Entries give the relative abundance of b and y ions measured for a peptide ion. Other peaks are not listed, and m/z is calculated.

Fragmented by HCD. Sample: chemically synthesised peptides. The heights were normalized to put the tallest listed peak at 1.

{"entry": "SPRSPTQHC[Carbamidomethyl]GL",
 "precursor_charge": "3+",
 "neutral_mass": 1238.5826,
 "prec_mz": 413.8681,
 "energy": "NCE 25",
 "data": [[132.102,0.210,"y1"],[185.092,0.020,"b2"],[189.123,0.090,"y2"],[214.616,0.030,"b4^2"],[263.143,0.110,"b5^2"],[313.666,0.140,"b6^2"],[341.193,0.040,"b3"],[349.154,0.150,"y3"],[406.690,0.050,"y7^2"],[428.225,0.190,"b4"],[446.225,0.130,"b8^2"],[486.213,0.150,"y4"],[526.241,0.170,"b9^2"],[528.256,0.180,"y9^2"],[554.751,1.000,"b10^2"],[576.783,0.640,"y10^2"],[614.271,0.220,"y5"],[626.326,0.040,"b6"],[715.319,0.120,"y6"],[754.384,0.110,"b7"],[812.372,0.020,"y7"]]}

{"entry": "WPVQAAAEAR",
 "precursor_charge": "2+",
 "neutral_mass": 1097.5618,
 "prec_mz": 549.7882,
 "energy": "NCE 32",
 "data": [[175.119,0.120,"y1"],[246.156,0.470,"y2"],[259.140,0.010,"y5^2"],[284.139,0.210,"b2"],[358.688,0.050,"y7^2"],[383.208,0.270,"b3"],[408.222,0.030,"y8^2"],[446.236,0.180,"y4"],[456.749,0.620,"y9^2"],[517.273,0.420,"y5"],[582.303,0.020,"b5"],[588.310,0.680,"y6"],[716.369,1.000,"y7"],[724.378,0.140,"b7"],[815.437,0.580,"y8"],[853.420,0.030,"b8"],[912.490,0.750,"y9"]]}

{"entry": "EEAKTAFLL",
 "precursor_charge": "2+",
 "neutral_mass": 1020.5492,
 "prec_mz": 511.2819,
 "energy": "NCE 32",
 "data": [[132.102,1.000,"y1"],[245.186,0.370,"y2"],[259.092,0.110,"b2"],[458.225,0.050,"b4"],[559.272,0.050,"b5"],[630.309,0.110,"b6"],[763.471,0.130,"y7"],[777.378,0.390,"b7"],[890.462,0.110,"b8"]]}

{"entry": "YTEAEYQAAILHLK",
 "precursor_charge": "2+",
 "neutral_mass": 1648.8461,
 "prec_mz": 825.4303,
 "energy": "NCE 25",
 "data": [[147.113,0.110,"y1"],[260.197,0.190,"y2"],[265.118,0.310,"b2"],[394.161,0.240,"b3"],[397.256,0.360,"y3"],[447.282,0.010,"y8^2"],[465.198,0.270,"b4"],[510.340,0.450,"y4"],[528.814,0.030,"y9^2"],[593.335,0.030,"y10^2"],[594.241,0.300,"b5"],[623.424,0.250,"y5"],[628.854,0.190,"y11^2"],[693.375,0.490,"y12^2"],[694.461,0.350,"y6"],[695.836,0.050,"b12^2"],[743.899,0.330,"y13^2"],[752.378,0.020,"b13^2"],[757.304,0.120,"b6"],[765.498,0.610,"y7"],[885.362,0.110,"b7"],[893.557,0.590,"y8"],[956.400,0.100,"b8"],[1027.437,0.110,"b9"],[1056.620,1.000,"y9"],[1140.521,0.100,"b10"],[1185.663,0.590,"y10"],[1253.605,0.050,"b11"],[1256.700,0.430,"y11"],[1385.742,0.310,"y12"],[1390.664,0.110,"b12"],[1486.790,0.030,"y13"],[1503.748,0.060,"b13"]]}

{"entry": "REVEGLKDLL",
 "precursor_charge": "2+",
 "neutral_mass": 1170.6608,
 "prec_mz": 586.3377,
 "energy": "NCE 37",
 "data": [[132.102,0.090,"y1"],[245.186,0.070,"y2"],[286.151,0.050,"b2"],[385.219,0.050,"b3"],[464.248,1.000,"b8^2"],[488.308,0.040,"y4"],[514.262,0.200,"b4"],[520.790,0.180,"b9^2"],[571.283,0.420,"b5"],[684.367,0.790,"b6"],[812.462,0.240,"b7"],[927.489,0.330,"b8"]]}

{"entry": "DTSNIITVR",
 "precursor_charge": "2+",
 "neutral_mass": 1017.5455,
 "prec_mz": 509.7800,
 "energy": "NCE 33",
 "data": [[175.119,0.140,"y1"],[217.082,0.230,"b2"],[274.187,0.060,"y2"],[375.235,0.500,"y3"],[418.157,0.080,"b4"],[488.319,1.000,"y4"],[531.241,0.070,"b5"],[601.403,0.380,"y5"],[715.446,0.350,"y6"],[802.478,0.670,"y7"]]}

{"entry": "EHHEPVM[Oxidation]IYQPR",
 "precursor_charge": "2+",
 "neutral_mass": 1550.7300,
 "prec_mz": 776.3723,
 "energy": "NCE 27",
 "data": [[267.109,0.628,"b2"],[272.172,0.086,"y2"],[400.230,0.114,"y3"],[404.168,0.343,"b3"],[533.210,0.428,"b4"],[563.294,0.057,"y4"],[643.322,0.914,"y10^2"],[676.378,0.029,"y5"],[711.851,0.200,"y11^2"],[823.413,0.029,"y6"],[1019.534,1.000,"y8"],[1148.577,0.343,"y9"],[1280.573,0.057,"b10"],[1285.636,0.200,"y10"]]}

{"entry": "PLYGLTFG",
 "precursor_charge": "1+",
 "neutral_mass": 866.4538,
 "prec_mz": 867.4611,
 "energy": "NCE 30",
 "data": [[211.144,0.900,"b2"],[223.108,0.120,"y2"],[324.155,0.110,"y3"],[374.207,0.400,"b3"],[431.229,1.000,"b4"],[544.313,0.390,"b5"],[645.361,0.190,"b6"],[657.324,0.080,"y6"],[792.429,0.050,"b7"]]}

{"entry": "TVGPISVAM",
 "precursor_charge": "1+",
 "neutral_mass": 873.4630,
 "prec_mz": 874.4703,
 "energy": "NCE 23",
 "data": [[221.095,0.020,"y2"],[355.198,0.090,"b4"],[407.196,0.370,"y4"],[468.282,0.590,"b5"],[520.280,0.230,"y5"],[555.314,0.200,"b6"],[617.333,0.290,"y6"],[654.382,0.800,"b7"],[674.354,1.000,"y7"],[725.419,0.420,"b8"],[773.423,0.020,"y8"]]}

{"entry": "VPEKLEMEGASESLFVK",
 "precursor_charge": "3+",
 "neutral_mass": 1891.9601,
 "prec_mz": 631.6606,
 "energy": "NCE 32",
 "data": [[147.113,0.330,"y1"],[197.128,0.140,"b2"],[246.181,0.360,"y2"],[393.250,0.360,"y3"],[405.224,0.120,"y7^2"],[414.220,0.030,"b7^2"],[440.742,0.020,"y8^2"],[454.266,0.030,"b4"],[478.742,0.030,"b8^2"],[506.334,0.150,"y4"],[507.252,0.020,"b9^2"],[542.771,0.020,"b10^2"],[567.350,0.030,"b5"],[593.366,0.530,"y5"],[694.324,0.060,"b13^2"],[696.393,0.130,"b6"],[722.408,0.430,"y6"],[784.405,0.180,"y14^2"],[809.440,1.000,"y7"],[827.433,0.100,"b7"],[848.927,0.120,"y15^2"],[880.477,0.240,"y8"],[897.453,0.520,"y16^2"],[937.499,0.820,"y9"],[956.476,0.080,"b8"],[1013.497,0.060,"b9"],[1066.542,0.260,"y10"],[1084.534,0.030,"b10"],[1197.582,0.140,"y11"],[1326.625,0.110,"y12"],[1439.709,0.070,"y13"]]}

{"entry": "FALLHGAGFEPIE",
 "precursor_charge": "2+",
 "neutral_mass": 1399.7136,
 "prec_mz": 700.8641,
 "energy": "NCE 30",
 "data": [[148.060,0.150,"y1"],[219.113,0.110,"b2"],[261.145,0.130,"y2"],[332.197,0.050,"b3"],[358.197,0.720,"y3"],[522.269,0.070,"b10^2"],[570.795,0.300,"b11^2"],[582.340,0.140,"b5"],[639.361,0.090,"b6"],[710.398,0.160,"b7"],[767.420,0.120,"b8"],[914.488,0.350,"b9"],[1043.531,1.000,"b10"],[1253.652,0.040,"y12"]]}

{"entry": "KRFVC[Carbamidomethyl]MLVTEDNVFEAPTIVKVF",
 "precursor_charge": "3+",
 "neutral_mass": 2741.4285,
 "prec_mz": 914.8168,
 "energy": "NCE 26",
 "data": [[166.086,0.231,"y1"],[265.155,0.154,"y2"],[393.250,0.539,"y3"],[402.255,0.154,"y7^2"],[468.251,0.154,"b7^2"],[492.318,0.308,"y4"],[517.786,0.231,"b8^2"],[568.309,0.154,"b9^2"],[632.831,0.154,"b10^2"],[690.344,0.461,"b11^2"],[747.366,0.846,"b12^2"],[796.900,1.000,"b13^2"],[803.503,0.692,"y7"],[822.411,0.231,"b6"],[870.434,0.385,"b14^2"],[874.540,0.385,"y8"],[934.955,0.385,"b15^2"],[970.474,0.539,"b16^2"],[1003.582,0.308,"y9"],[1034.564,0.308,"b8"],[1069.524,0.154,"b18^2"],[1126.066,0.308,"b19^2"],[1150.651,0.692,"y10"],[1175.600,0.385,"b20^2"]]}